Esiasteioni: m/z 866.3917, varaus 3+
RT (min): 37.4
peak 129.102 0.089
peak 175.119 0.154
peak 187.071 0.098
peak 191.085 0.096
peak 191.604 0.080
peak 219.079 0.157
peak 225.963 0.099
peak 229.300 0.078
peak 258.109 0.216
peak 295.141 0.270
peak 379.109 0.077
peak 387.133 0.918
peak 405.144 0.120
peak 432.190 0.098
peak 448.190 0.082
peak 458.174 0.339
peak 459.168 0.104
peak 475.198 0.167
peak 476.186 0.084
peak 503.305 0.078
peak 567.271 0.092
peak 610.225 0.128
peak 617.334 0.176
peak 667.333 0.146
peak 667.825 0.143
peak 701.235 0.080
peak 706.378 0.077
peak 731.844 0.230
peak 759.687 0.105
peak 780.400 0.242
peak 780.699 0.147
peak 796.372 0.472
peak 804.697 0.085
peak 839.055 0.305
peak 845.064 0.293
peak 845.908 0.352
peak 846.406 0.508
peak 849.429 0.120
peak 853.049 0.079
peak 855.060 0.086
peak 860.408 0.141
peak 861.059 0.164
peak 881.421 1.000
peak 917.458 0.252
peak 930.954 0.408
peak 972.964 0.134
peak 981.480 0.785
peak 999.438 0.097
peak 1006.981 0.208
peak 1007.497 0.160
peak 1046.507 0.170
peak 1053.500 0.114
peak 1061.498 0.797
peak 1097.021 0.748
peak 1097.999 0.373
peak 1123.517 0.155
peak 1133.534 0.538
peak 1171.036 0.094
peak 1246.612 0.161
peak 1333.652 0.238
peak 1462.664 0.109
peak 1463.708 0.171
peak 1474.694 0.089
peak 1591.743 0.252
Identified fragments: 175.12 (y1), 617.33 (y5), 780.40 (y6), 917.46 (y7), 1046.51 (y8), 1133.53 (y9), 567.27 (y9++), 1246.61 (y10), 1333.65 (y11), 667.33 (y11++), 731.84 (y12++), 1591.74 (y13), 796.37 (y13++), 845.91 (y14++), 881.42 (y15++), 930.95 (y16++), 981.48 (y17++), 1061.50 (y18++), 1097.02 (y19++), 187.07 (b2), 258.11 (b3), 405.14 (b4), 476.19 (b5), 972.96 (y17-NH3++), 387.13 (b4-H2O), 458.17 (b5-H2O), 845.06 (prec-CH4SO+++), 191.09 (internal-AM[+15.9949]-CO), 219.08 (internal-AM[+15.9949]), 379.11 (internal-M[+15.9949]AC[+57.0215]), 432.19 (internal-AC[+57.0215]TV), 846.41 (y14++ 13C)
Plausible peptides: {"EGAM[+15.9949]AC[+57.0215]TVAVEESISEHYNSQIR": "99%"}
Chemical formula: C106H169N31O41S2
Monoisotopic mass: 2596.1534 Da
Matched intensity: 71%
Cleavages seen: 18 of 22
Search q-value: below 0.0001
Source protein: 5-demethoxyubiquinone hydroxylase, mitochondrial (COQ7, A0A6A4SYJ5)
Location: 85-107
Protein's organism: Scophthalmus maximus
Observed mass: 2596.153 Da
Order taken from the database: E1-G2, N19-I22

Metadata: Sample source (organism): Scophthalmus maximus. Sample details: material: liver lipid droplets; time: 48 hours post-injection; treatment: PBS injection (control). Proteolysis: trypsin. Fragmentation: HCD; instrument: Q Exactive HF.